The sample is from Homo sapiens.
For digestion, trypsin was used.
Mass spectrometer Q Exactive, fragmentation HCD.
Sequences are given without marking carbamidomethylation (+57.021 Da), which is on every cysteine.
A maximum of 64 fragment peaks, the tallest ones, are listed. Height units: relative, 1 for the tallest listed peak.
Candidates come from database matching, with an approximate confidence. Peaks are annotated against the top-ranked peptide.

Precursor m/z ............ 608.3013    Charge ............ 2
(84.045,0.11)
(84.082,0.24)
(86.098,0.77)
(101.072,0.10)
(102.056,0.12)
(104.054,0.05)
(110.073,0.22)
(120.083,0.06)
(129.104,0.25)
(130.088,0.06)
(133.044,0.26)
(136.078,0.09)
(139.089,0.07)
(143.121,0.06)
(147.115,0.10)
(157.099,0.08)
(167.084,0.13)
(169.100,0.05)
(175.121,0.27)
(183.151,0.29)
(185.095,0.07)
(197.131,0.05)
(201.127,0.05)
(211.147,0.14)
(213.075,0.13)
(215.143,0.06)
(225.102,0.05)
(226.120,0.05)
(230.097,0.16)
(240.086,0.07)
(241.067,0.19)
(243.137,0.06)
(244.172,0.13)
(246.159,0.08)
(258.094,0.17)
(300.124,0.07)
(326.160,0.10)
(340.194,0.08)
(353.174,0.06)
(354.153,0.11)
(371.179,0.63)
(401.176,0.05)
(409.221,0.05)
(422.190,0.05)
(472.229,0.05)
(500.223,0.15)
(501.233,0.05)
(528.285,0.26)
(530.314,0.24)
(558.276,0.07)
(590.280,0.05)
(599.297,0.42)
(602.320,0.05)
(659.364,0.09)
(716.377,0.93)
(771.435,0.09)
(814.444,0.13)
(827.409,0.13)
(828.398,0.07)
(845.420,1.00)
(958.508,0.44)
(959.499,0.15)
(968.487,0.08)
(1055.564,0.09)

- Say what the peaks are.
  175.121 y1, 246.159 y2, 530.314 y5, 716.377 y7, 845.420 y8, 958.508 y9, 1055.564 y10, 528.285 y10²⁺, 258.094 b2, 371.179 b3, 500.223 b4, 827.409 y8-H2O, 828.398 y8-NH3, 240.086 b2-H2O, 133.044 a1, 230.097 a2, 472.229 a4, 599.297 parent-H2O²⁺, 183.151 int(PI-CO), 211.147 int(PI), 215.143 int(IE-CO), 243.137 int(IE), 84.045 imm E-H2O, 86.098 imm L/I, 102.056 imm E

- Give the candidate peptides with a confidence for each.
  - CPIEGEGNIAR | 0.99

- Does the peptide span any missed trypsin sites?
  None present.